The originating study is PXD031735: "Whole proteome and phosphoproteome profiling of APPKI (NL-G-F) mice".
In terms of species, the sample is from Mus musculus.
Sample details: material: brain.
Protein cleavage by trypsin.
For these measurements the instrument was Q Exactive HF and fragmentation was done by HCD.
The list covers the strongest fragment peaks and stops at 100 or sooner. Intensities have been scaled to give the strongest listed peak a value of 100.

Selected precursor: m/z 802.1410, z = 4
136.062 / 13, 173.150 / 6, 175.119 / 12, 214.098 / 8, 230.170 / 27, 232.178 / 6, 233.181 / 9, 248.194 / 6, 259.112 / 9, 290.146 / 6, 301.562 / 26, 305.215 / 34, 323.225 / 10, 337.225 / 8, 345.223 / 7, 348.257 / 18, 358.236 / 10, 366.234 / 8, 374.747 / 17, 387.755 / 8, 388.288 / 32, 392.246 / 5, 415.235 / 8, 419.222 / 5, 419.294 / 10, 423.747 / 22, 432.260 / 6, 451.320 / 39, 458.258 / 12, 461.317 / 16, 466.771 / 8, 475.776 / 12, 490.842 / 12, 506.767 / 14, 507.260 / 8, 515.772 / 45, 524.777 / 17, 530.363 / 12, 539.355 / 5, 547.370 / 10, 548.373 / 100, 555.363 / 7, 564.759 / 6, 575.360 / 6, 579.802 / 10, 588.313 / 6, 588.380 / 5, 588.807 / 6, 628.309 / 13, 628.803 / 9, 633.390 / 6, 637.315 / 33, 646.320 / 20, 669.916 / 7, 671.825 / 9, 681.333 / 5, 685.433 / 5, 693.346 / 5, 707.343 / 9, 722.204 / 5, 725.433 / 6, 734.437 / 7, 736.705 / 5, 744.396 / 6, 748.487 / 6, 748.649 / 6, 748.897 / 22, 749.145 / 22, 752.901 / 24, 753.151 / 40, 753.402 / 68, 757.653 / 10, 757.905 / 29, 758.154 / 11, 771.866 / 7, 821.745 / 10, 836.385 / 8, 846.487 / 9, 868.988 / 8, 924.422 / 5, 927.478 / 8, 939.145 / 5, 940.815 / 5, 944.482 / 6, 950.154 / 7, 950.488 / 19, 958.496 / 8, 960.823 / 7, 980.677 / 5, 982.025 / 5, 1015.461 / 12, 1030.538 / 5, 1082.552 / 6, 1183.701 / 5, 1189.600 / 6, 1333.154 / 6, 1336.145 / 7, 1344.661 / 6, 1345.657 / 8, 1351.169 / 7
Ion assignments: y1+ at 451.32 | y2+ at 548.37 | y3+ at 980.68 | y3++ at 490.84 | y4++ at 555.36 | y7++ at 669.92 | y8++ at 734.44 | y13+++ at 693.35 | b1+ at 461.32 | b3+ at 575.36 | b4++ at 366.23 | b5+ at 846.49 | b5++ at 423.75 | b7++ at 564.76 | y2-H2O+ at 530.36 | y8-H2O++ at 725.43 | y11-H3PO4++ at 868.99 | b5-NH3++ at 415.24 | b6-H3PO4++ at 458.26 | b7-H3PO4+ at 1030.54 | b7-H3PO4++ at 515.77 | b8-H3PO4++ at 579.80 | b9-H3PO4++ at 637.32 | int. AEK(+304.21) at 633.39 | whole tag at 305.22
Call: (+304.21)-RGGRDS(+79.97)DQDS(+79.97)AEEGTAEK(+304.21)PK(+304.21)
Estimated probability: 80%
Alternative assignments: (+304.21)-RGGRDS(+79.97)DQDSAEEGT(+79.97)AEK(+304.21)PK(+304.21) [15%]